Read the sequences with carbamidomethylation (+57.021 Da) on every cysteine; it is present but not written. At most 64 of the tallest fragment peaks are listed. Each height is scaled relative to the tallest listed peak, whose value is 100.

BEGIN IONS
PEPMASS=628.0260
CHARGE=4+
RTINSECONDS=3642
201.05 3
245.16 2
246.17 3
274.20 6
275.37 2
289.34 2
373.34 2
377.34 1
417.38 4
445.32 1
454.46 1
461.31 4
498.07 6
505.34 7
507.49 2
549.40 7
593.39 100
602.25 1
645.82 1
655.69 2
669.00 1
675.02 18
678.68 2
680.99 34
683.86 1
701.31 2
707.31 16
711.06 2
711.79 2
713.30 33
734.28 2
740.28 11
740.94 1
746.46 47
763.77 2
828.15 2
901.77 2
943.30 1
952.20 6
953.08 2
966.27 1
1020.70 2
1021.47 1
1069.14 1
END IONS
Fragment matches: 1020.70 -> y18^2; 274.20 -> b2 +SW; 246.17 -> a2
Peptide: SWVPHTFESELSDPVELLVAES + a calcium ion in place of two protons (+37.947 Da) (site open) (0.40) or something unlisted (0.60)
Observed mass: 2508.075 Da

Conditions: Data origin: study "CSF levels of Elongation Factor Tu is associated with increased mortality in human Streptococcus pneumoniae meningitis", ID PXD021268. Material from Homo sapiens was analysed. Digest: trypsin. Spectra were acquired by CID fragmentation; the instrument was LTQ Orbitrap. Fragment masses are of low resolution, good to about 0.5 m/z.